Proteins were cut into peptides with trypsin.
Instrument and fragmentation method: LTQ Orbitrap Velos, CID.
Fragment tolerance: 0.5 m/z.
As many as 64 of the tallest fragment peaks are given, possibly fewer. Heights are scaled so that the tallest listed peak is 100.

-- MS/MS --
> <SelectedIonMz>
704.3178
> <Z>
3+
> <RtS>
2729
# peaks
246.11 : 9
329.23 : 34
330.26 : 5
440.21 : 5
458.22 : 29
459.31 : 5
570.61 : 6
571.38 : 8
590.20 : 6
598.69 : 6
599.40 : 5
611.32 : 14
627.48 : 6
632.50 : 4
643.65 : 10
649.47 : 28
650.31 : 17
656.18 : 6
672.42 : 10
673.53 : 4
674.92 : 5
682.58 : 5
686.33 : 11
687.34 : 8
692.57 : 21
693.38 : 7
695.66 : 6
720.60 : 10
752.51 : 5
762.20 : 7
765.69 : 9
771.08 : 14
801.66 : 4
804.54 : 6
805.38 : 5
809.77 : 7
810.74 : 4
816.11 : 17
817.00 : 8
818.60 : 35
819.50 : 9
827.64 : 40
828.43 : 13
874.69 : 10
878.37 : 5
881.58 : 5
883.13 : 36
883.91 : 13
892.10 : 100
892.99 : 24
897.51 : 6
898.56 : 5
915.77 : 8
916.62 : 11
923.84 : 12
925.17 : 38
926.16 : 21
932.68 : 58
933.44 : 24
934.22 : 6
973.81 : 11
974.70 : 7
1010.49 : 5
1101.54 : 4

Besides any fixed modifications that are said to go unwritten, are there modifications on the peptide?
Modifications to report: none.

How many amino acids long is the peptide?
The peptide has 19 residues.

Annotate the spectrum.
329.23 y3, 458.22 y4, 571.38 y5, 672.42 y6, 1101.54 y10, 1010.49 b9, 720.60 b13++, 771.08 b14++, 827.64 b15++, 892.10 b16++, 818.60 b15-H2O++, 883.13 b16-H2O++, 459.31 y4 iso1, 673.53 y6 iso1

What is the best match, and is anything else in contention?
HEGGDWTNLGENETLEPGR
Probability correct: 99%
Not ruled out: none

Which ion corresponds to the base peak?
Assignment for m/z 892.10: b16++, i.e. the first 16 residues (HEGGDWTNLGENETLE), charge 2+.

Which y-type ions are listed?
y3, y4, y5, y6 and y10.

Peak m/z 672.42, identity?
You are looking at y6 at m/z 672.42, which corresponds to the last 6 residues (TLEPGR), charge 1+.

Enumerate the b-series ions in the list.
b9, b13, b14, b15 and b16.